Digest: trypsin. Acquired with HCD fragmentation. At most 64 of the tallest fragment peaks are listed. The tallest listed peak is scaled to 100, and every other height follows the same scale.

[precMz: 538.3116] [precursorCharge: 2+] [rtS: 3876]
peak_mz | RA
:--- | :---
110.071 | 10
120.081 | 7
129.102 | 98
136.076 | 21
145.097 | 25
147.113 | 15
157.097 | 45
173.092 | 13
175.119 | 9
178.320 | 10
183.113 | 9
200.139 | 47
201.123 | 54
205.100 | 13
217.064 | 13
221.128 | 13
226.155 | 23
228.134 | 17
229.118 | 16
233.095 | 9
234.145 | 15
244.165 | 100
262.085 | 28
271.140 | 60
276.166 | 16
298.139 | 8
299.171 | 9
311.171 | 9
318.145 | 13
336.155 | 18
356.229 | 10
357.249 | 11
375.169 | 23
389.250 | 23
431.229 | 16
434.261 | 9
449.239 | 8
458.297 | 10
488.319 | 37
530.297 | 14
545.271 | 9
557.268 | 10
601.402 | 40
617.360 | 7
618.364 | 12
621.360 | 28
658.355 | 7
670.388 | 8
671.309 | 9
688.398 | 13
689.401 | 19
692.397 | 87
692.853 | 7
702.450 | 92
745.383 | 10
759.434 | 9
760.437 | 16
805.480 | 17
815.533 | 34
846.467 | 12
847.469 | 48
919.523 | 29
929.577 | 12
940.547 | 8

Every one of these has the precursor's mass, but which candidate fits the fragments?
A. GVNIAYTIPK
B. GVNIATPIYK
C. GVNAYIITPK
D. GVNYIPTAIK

GVNIAYTIPK, labeled A. Matched b and y ions stand at 10 for A, 7 for B, 7 for C and 6 for D.

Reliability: 99%
Fragment ions: y1 147.113, y2 244.165, y3 357.249, y4 458.297, y5 621.360, y6 692.397, y7 805.480, y8 919.523, b2 157.097, b3 271.140, y2-H2O 226.155, a2 129.102, NIA internal 299.171, AYT-H2O internal 318.145, AYT internal 336.155, IAYT internal 449.239, imm. Y 136.076
Likely co-fragmented peptide: DLSAAEVITR, charge 2, m/z 537.79; its peaks: y1 175.119, b2 229.118, y2 276.166, y3 389.250, y4 488.319, y5 617.360, y6 688.398, y7 759.434, y8 846.467